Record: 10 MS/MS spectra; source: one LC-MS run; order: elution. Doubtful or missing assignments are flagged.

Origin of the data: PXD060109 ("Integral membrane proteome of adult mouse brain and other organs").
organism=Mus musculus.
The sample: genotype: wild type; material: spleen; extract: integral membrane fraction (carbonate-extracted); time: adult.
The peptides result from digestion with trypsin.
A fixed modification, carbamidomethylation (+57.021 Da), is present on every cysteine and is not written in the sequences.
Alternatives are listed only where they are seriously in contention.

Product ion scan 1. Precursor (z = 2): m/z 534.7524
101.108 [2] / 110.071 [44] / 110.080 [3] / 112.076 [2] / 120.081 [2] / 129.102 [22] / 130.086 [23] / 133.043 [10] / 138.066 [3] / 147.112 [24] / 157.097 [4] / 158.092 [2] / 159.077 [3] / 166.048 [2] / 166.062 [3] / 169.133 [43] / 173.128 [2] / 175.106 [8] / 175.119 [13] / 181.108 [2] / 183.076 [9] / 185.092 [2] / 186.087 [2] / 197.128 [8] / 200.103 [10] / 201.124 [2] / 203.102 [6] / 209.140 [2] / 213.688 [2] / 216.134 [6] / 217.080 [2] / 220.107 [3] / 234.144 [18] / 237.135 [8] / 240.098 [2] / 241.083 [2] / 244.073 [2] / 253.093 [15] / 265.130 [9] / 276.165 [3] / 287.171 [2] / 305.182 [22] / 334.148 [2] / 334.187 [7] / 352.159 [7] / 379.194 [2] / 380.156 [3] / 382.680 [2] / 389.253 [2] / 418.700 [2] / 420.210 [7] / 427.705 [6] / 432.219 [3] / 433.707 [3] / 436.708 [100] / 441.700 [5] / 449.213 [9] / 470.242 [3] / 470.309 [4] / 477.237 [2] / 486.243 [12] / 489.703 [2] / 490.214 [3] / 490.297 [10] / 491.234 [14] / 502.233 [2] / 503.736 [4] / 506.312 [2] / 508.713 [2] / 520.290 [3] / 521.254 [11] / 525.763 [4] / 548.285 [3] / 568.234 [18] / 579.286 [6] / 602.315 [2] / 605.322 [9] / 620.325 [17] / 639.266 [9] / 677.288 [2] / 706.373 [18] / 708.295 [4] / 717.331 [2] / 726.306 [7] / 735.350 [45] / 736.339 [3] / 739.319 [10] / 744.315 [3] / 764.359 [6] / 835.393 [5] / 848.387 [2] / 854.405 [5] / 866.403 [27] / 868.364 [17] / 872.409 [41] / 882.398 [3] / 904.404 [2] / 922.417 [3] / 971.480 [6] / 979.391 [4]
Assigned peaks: 175.119 -> y1 +R | 276.165 -> y2 +T | 389.253 -> y3 +L | 490.297 -> y4 +T | 605.322 -> y5 +D | 706.373 -> y6 +T | 866.403 -> y7 +C | 433.707 -> y7^2+ | 203.102 -> b2 +TT | 158.092 -> y1-NH3 | 848.387 -> y7-H2O | 185.092 -> b2-H2O | 175.106 -> a2 | 133.043 -> immonium C(cam)
Assignment: TTCTDTLTR (prob. 90%)
Modified residues: only the fixed ones | Precursor neutral mass: 1067.490 Da
Looks chimeric with: AQECFQER (2+, m/z 534.23): 200.103 -> b2 | 432.219 -> y3 | 579.286 -> y4 | 739.319 -> y5 | 868.364 -> y6

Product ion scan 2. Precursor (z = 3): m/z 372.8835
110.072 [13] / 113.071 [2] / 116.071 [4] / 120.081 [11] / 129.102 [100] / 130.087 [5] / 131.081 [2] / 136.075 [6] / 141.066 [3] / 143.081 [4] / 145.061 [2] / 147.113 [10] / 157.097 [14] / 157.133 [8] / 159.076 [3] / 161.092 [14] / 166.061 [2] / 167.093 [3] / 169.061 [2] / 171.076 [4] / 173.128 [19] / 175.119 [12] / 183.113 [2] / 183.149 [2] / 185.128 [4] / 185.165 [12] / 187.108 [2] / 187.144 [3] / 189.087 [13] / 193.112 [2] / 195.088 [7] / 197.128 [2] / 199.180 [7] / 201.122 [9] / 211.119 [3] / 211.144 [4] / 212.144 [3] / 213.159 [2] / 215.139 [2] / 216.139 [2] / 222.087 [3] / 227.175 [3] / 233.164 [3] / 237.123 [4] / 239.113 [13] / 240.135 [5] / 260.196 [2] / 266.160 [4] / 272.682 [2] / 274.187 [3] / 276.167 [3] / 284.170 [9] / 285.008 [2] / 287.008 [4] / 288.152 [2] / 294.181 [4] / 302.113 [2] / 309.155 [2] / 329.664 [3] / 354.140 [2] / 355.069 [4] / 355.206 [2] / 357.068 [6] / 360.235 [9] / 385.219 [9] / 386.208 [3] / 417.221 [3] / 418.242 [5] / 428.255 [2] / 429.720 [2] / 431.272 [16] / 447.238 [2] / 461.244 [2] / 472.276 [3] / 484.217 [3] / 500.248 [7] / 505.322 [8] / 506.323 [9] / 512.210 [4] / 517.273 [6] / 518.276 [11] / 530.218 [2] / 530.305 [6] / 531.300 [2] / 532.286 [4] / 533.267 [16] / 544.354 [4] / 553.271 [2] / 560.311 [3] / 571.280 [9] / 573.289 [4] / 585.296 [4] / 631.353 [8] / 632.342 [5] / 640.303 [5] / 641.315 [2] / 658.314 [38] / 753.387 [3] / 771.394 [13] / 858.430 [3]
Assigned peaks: 175.119 -> y1 +R | 360.235 -> y3 +GK | 431.272 -> y4 +A | 216.139 -> y4^2+ | 544.354 -> y5 +L | 272.682 -> y5^2+ | 573.289 -> b5 | 428.255 -> y8-H2O^2+
Assignment: DKESLLAGKR (prob. 80%)
Precursor neutral mass: 1115.629 Da

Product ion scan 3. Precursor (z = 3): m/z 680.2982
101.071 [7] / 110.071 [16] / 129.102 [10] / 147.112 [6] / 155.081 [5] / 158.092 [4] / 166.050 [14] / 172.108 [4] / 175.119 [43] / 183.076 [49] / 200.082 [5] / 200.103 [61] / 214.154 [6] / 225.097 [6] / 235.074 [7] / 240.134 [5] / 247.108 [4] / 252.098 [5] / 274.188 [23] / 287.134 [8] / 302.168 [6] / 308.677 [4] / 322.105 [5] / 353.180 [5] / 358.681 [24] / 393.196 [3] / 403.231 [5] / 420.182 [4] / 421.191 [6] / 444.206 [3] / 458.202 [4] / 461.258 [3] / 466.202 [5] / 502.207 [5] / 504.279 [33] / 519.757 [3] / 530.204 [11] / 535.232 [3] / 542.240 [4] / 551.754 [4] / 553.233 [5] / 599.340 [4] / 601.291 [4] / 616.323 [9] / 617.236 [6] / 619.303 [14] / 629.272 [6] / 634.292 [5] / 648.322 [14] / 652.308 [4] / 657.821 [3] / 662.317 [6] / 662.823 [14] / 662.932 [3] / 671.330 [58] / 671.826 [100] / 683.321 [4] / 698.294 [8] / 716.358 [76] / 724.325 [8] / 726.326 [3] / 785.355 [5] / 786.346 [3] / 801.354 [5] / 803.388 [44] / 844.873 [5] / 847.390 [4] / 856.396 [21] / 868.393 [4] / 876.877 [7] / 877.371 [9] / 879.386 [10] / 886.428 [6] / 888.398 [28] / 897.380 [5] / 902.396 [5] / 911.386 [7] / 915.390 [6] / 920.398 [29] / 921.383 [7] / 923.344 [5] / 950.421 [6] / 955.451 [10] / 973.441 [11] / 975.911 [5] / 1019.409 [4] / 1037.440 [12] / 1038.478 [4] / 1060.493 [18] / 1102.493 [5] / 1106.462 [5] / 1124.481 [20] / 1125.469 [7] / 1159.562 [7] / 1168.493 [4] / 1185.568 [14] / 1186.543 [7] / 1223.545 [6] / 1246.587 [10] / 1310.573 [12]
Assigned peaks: 175.119 -> y1 +R | 274.188 -> y2 +V | 403.231 -> y3 +E | 504.279 -> y4 +T | 619.303 -> y5 +D | 716.358 -> y6 +P | 358.681 -> y6^2+ | 803.388 -> y7 +S | 950.421 -> y8 +M[Oxidation] | 1037.440 -> y9 +S | 1124.481 -> y10 +S | 1223.545 -> y11 +V | 1310.573 -> y12 +S | 724.325 -> y13^2+ +H | 876.877 -> y16^2+ +SAM[Oxidation] | 920.398 -> y17^2+ +S | 200.103 -> b2 +AQ | 287.134 -> b3 +S | 915.390 -> b9 | 458.202 -> b9^2+ | 158.092 -> y1-NH3 | 601.291 -> y5-H2O | 393.196 -> y7-H2O^2+ | 886.428 -> y8-CH4SO | 1060.493 -> y10-CH4SO | 1106.462 -> y10-H2O | 1159.562 -> y11-CH4SO | 1246.587 -> y12-CH4SO | 844.873 -> y16-CH4SO^2+ | 888.398 -> y17-CH4SO^2+ | 911.386 -> y17-H2O^2+ | 975.911 -> y18-NH3^2+ | 183.076 -> b2-NH3 | 897.380 -> b9-H2O | 172.108 -> a2 | 225.097 -> int. HS | 235.074 -> int. SM[Oxidation] | 322.105 -> int. SSM[Oxidation] | 101.071 -> immonium Q | 110.071 -> immonium H | 877.371 -> y16^2+ isotope
Assignment: AQSSAM[Oxidation]HSVSSM[Oxidation]SPDTEVR (prob. 99%)
Modified residues: oxidation on M6 and oxidation on M12 | Precursor neutral mass: 2037.873 Da

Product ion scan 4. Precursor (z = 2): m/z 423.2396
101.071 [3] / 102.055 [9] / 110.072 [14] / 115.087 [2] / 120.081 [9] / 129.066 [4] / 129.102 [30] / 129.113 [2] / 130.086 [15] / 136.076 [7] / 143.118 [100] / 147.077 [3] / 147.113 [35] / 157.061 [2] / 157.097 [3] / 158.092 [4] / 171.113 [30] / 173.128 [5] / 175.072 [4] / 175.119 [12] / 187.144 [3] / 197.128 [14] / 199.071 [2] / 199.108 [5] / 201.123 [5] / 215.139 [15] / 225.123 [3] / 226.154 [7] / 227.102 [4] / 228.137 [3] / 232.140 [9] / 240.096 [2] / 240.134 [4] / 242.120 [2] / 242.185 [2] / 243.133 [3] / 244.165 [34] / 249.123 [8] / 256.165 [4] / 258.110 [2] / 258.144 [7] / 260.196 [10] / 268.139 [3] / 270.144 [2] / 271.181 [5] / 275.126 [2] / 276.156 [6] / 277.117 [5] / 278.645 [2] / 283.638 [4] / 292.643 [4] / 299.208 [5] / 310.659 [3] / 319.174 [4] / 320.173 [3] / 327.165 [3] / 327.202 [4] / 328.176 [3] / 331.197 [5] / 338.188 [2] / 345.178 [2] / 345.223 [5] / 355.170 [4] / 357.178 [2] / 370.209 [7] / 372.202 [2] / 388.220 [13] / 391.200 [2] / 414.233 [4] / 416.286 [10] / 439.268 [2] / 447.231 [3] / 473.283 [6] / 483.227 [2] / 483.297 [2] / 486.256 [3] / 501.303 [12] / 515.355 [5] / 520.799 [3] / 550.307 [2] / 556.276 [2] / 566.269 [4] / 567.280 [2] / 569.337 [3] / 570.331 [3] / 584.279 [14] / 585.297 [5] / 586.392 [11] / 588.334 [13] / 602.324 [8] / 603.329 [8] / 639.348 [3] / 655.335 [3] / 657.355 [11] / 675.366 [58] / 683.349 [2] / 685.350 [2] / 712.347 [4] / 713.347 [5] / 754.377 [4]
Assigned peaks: 147.113 -> y1 +K | 244.165 -> y2 +P | 331.197 -> y3 +S | 388.220 -> y4 +G | 501.303 -> y5 +L | 588.334 -> y6 +S | 675.366 -> y7 +S | 338.188 -> y7^2+ | 171.113 -> b2 +GL | 258.144 -> b3 +S | 345.178 -> b4 +S | 129.102 -> y1-H2O | 130.086 -> y1-NH3 | 226.154 -> y2-H2O | 370.209 -> y4-H2O | 483.297 -> y5-H2O | 570.331 -> y6-H2O | 657.355 -> y7-H2O | 240.134 -> b3-H2O | 327.165 -> b4-H2O | 143.118 -> a2 | 414.233 -> precursor-H2O^2+ | 147.077 -> int. SS-CO | 157.061 -> int. SS-H2O | 173.128 -> int. LS-CO | 175.072 -> int. SS | 201.123 -> int. LS
Assignment: GLSSLGSPK (prob. 99%)
Modified residues: none | Precursor neutral mass: 844.465 Da

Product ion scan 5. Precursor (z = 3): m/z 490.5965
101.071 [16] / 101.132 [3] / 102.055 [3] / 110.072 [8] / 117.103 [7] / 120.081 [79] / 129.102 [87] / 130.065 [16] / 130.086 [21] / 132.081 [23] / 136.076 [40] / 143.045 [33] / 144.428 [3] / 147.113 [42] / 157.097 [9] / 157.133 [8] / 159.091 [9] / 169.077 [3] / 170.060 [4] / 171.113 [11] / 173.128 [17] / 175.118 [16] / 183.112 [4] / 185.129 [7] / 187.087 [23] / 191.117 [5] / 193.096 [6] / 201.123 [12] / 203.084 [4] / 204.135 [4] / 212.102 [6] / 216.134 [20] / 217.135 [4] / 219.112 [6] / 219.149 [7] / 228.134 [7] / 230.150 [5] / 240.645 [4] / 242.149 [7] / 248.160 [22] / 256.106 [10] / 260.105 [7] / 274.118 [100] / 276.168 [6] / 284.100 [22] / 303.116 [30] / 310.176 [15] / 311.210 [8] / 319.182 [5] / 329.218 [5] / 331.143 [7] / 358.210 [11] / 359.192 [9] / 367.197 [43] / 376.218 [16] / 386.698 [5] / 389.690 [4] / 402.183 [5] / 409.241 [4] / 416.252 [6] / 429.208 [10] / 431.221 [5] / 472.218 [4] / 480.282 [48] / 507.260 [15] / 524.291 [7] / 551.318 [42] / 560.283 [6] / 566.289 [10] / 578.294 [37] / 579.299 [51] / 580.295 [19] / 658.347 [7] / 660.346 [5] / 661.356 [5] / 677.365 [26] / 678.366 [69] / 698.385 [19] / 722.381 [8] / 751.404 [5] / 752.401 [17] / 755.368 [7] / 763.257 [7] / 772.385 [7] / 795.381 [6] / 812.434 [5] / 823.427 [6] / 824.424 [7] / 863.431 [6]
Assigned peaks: 147.113 -> y1 +K | 310.176 -> y2 +Y | 367.197 -> y3 +G | 480.282 -> y4 +L | 240.645 -> y4^2+ | 551.318 -> y5 +A | 698.385 -> y6 +F | 812.434 -> y7 +N | 216.134 -> b2 +SK | 329.218 -> b3 +L | 416.252 -> b4 +S | 658.347 -> b6 +QN | 772.385 -> b7 +N | 386.698 -> b7^2+ | 129.102 -> y1-H2O | 130.086 -> y1-NH3 | 311.210 -> b3-H2O | 755.368 -> b7-NH3 | 242.149 -> int. ALG | 101.071 -> immonium Q | 120.081 -> immonium F | 136.076 -> immonium Y
Assignment: SKLSQNNFALGYK (prob. 99%)
Modified residues: none | Precursor neutral mass: 1468.768 Da
Looks chimeric with: DWVAMQTK (2+, m/z 489.74): 248.160 -> y2 | 376.218 -> y3 | 472.218 -> b4 | 507.260 -> y4 | 578.294 -> y5 | 677.365 -> y6

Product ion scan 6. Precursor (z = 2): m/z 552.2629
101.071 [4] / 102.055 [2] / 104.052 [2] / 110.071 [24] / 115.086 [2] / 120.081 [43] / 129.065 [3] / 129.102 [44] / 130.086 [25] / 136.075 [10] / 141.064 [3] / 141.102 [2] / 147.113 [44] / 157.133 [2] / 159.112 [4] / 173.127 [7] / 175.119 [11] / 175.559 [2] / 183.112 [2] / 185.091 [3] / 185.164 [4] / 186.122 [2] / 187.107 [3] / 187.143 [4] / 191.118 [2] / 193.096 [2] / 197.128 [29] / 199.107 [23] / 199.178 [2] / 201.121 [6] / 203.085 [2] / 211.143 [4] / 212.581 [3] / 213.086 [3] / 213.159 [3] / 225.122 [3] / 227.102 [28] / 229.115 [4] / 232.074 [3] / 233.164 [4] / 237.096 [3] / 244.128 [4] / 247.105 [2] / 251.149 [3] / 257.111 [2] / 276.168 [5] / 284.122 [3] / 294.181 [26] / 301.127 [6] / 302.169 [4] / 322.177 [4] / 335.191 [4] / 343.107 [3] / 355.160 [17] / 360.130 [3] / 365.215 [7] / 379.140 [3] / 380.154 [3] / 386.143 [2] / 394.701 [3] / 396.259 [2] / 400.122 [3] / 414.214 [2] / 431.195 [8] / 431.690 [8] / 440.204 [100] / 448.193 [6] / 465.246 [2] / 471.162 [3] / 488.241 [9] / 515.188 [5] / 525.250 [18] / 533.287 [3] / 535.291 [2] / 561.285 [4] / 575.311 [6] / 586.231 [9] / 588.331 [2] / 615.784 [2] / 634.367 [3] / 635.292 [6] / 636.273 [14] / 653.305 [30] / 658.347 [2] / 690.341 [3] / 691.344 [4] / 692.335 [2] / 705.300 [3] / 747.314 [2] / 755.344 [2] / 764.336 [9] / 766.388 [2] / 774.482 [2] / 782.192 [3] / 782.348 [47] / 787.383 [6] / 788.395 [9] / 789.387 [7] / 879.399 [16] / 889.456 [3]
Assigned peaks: 147.113 -> y1 +K | 294.181 -> y2 +F | 365.215 -> y3 +A | 525.250 -> y4 +C | 653.305 -> y5 +Q | 782.348 -> y6 +E | 879.399 -> y7 +P | 440.204 -> y7^2+ | 225.122 -> b2 +[Gln->pyro-Glu]-QL | 322.177 -> b3 +P | 129.102 -> y1-H2O | 130.086 -> y1-NH3 | 276.168 -> y2-H2O | 636.273 -> y5-NH3 | 764.336 -> y6-H2O | 431.195 -> y7-H2O^2+ | 431.690 -> y7-NH3^2+ | 197.128 -> a2 | 199.107 -> int. PE-CO | 211.143 -> int. LP | 227.102 -> int. PE | 232.074 -> int. CA | 355.160 -> int. PEQ | 360.130 -> int. QCA | 379.140 -> int. CAF | 515.188 -> int. PEQC | 586.231 -> int. PEQCA | 101.071 -> immonium Q | 102.055 -> immonium E | 120.081 -> immonium F
Assignment: [Gln->pyro-Glu]-QLPEQCAFK (prob. 99%)
Modified residues: cyclisation to pyroglutamate on the N-terminus | Precursor neutral mass: 1102.511 Da

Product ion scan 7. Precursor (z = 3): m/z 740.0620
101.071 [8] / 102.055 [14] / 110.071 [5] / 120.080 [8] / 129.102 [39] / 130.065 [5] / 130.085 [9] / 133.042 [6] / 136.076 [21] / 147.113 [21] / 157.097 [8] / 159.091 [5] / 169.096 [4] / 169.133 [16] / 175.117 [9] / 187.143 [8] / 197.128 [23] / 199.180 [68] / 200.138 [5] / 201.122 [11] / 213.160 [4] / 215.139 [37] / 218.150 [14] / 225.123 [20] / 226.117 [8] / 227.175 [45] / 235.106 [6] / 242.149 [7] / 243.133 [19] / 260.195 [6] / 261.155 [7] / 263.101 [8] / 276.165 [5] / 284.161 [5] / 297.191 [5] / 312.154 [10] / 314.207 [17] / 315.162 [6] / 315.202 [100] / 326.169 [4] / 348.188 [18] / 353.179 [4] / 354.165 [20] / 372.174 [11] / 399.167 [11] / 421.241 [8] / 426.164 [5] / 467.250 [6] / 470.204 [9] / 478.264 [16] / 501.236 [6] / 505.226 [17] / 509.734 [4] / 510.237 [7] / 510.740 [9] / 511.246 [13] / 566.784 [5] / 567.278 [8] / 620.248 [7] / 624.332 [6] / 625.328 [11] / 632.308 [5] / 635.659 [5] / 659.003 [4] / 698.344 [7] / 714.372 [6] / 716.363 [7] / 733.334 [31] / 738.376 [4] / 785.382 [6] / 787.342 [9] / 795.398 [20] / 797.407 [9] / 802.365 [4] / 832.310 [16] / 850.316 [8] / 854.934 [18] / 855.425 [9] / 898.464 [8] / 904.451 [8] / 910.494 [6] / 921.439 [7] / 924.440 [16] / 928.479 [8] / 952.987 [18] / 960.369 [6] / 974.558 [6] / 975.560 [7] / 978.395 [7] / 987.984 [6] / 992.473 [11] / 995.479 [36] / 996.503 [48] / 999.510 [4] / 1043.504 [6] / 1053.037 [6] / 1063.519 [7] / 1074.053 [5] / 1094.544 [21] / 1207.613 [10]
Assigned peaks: 147.113 -> y1 +K | 261.155 -> y2 +N | 348.188 -> y3 +S | 511.246 -> y4 +Y | 624.332 -> y5 +L | 738.376 -> y6 +N | 795.398 -> y7 +G | 924.440 -> y8 +E | 995.479 -> y9 +A | 1094.544 -> y10 +V | 797.407 -> y15^2+ | 854.934 -> y16^2+ +D | 904.451 -> y17^2+ +V | 952.987 -> y18^2+ +P | 635.659 -> y18^3+ | 996.503 -> y19^2+ +S | 1053.037 -> y20^2+ +L | 227.175 -> b2 +IL | 314.207 -> b3 +S | 129.102 -> y1-H2O | 130.085 -> y1-NH3 | 987.984 -> y19-NH3^2+ | 199.180 -> a2 | 284.161 -> int. SPV | 312.154 -> int. PVD | 102.055 -> immonium E | 136.076 -> immonium Y
Assignment: ILSPVDSGNKLVAEGNLYSNK (prob. 99%)
Modified residues: none | Precursor neutral mass: 2217.164 Da

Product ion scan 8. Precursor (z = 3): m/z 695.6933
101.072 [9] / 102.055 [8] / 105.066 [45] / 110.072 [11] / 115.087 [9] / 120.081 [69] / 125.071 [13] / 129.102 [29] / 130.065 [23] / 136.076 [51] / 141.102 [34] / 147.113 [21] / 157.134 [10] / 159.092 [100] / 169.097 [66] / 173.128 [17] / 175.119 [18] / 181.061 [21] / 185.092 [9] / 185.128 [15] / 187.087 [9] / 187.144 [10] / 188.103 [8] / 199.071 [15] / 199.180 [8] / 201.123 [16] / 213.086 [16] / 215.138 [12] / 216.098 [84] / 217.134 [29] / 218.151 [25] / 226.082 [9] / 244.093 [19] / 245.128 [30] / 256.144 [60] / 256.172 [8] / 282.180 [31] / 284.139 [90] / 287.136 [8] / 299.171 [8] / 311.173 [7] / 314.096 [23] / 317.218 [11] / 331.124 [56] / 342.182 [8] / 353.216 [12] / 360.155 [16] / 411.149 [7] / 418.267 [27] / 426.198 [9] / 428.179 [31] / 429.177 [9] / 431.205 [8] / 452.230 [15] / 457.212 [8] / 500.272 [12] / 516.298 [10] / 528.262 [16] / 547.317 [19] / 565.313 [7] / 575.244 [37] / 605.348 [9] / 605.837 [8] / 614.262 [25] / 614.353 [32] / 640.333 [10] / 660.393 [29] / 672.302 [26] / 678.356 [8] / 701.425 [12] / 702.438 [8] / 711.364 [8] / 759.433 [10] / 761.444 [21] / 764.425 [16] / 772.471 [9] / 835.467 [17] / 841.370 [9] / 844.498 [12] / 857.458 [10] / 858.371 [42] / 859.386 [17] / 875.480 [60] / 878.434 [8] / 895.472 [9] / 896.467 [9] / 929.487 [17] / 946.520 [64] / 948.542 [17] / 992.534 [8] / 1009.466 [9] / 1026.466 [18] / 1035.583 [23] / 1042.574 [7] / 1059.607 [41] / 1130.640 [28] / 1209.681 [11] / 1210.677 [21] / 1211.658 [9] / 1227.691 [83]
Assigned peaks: 147.113 -> y1 +K | 218.151 -> y2 +A | 317.218 -> y3 +V | 418.267 -> y4 +T | 547.317 -> y5 +E | 660.393 -> y6 +L | 761.444 -> y7 +T | 875.480 -> y8 +N | 946.520 -> y9 +A | 1059.607 -> y10 +L | 1130.640 -> y11 +A | 1227.691 -> y12 +P | 614.353 -> y12^2+ | 216.098 -> b2 +SQ | 331.124 -> b3 +D | 428.179 -> b4 +P | 575.244 -> b5 +F | 672.302 -> b6 +P | 858.371 -> b7 +W | 1026.466 -> b9 +PA | 129.102 -> y1-H2O | 201.123 -> y2-NH3 | 857.458 -> y8-H2O | 929.487 -> y9-NH3 | 1042.574 -> y10-NH3 | 1209.681 -> y12-H2O | 1210.677 -> y12-NH3 | 605.348 -> y12-H2O^2+ | 605.837 -> y12-NH3^2+ | 199.071 -> b2-NH3 | 314.096 -> b3-NH3 | 411.149 -> b4-NH3 | 188.103 -> a2 | 141.102 -> int. PA-CO | 157.134 -> int. AL-CO | 169.097 -> int. PA | 185.092 -> int. DP-CO | 185.128 -> int. AL | 187.144 -> int. TL-CO | 213.086 -> int. DP | 215.138 -> int. TL | 217.134 -> int. PF-CO | 244.093 -> int. QD | 245.128 -> int. PF | 256.144 -> int. PW-CO | 282.180 -> int. PAL | 284.139 -> int. PW | 287.136 -> int. ANT | 299.171 -> int. LAN | 342.182 -> int. PFP | 353.216 -> int. PALA | 360.155 -> int. DPF | 431.205 -> int. FPW | 452.230 -> int. PWPA | 528.262 -> int. PFPW | 565.313 -> int. PWPAL | 101.072 -> immonium Q | 102.055 -> immonium E | 120.081 -> immonium F | 159.092 -> immonium W
Assignment: SQDPFPWPALANTLETVAK (prob. 99%)
Modified residues: none | Precursor neutral mass: 2084.058 Da

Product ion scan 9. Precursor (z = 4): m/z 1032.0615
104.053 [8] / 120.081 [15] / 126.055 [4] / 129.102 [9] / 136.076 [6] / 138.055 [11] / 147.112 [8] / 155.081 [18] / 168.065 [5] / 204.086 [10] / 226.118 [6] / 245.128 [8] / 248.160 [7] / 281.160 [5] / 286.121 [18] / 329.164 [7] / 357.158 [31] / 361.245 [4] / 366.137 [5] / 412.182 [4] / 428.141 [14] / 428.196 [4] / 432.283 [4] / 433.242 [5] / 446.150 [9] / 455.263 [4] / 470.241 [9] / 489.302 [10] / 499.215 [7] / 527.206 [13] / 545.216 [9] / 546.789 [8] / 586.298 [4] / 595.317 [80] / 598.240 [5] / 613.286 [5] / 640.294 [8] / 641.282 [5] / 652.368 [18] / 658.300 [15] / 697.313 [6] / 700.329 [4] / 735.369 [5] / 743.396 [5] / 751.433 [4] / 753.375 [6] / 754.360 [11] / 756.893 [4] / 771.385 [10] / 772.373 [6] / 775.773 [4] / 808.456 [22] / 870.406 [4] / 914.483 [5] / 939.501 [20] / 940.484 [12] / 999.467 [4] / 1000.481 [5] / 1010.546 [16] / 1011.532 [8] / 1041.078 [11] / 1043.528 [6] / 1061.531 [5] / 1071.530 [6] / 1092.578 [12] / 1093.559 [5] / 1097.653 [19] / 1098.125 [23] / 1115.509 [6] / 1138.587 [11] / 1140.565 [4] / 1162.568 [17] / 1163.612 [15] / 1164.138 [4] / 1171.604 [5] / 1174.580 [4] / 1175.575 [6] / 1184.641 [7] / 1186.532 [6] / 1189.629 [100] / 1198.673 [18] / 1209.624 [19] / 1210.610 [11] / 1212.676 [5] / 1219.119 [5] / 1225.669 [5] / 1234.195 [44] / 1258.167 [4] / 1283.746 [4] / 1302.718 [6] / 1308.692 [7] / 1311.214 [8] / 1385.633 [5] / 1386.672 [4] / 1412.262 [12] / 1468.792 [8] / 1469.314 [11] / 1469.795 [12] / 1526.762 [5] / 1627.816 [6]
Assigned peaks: 147.112 -> y1 +K | 735.369 -> y6 | 1092.578 -> y9 +PFI | 546.789 -> y9^2+ | 1189.629 -> y10 +P | 595.317 -> y10^2+ | 1302.718 -> y11 +I | 1071.530 -> b11 | 1184.641 -> b12 +I | 756.893 -> b15^2+ +TQV | 1041.078 -> b20^2+ | 1097.653 -> b21^2+ +L | 775.773 -> b22^3+ +M | 1198.673 -> b23^2+ +A | 1234.195 -> b24^2+ +A | 1311.214 -> b26^2+ +PG | 1412.262 -> b28^2+ +MA | 1468.792 -> b29^2+ +I | 1212.676 -> b35^3+ | 129.102 -> y1-H2O | 1171.604 -> y10-H2O | 1225.669 -> b24-NH3^2+ | 226.118 -> int. APG | 286.121 -> int. PGM | 357.158 -> int. APGM | 455.263 -> int. IPPF | 470.241 -> int. PGMAI | 104.053 -> immonium M | 120.081 -> immonium F
Assignment: LGESTNAAKQAITQVVISRILMAAPGMAIPPFIMNTLEK (prob. 90%)
Modified residues: none | Precursor neutral mass: 4124.217 Da

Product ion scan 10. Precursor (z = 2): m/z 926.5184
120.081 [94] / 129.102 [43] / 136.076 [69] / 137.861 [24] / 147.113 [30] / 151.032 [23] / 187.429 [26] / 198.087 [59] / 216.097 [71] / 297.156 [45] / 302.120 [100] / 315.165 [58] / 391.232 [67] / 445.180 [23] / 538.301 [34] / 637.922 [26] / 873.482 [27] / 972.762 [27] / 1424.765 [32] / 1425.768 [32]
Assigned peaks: 147.113 -> y1 +K | 391.232 -> y3 +PF | 538.301 -> y4 +F | 216.097 -> b2 +NT | 315.165 -> b3 +V | 129.102 -> y1-H2O | 198.087 -> b2-H2O | 297.156 -> b3-H2O | 120.081 -> immonium F
Assignment: NTVISDLLMILTFPFK (prob. 90%)
Modified residues: none | Precursor neutral mass: 1851.022 Da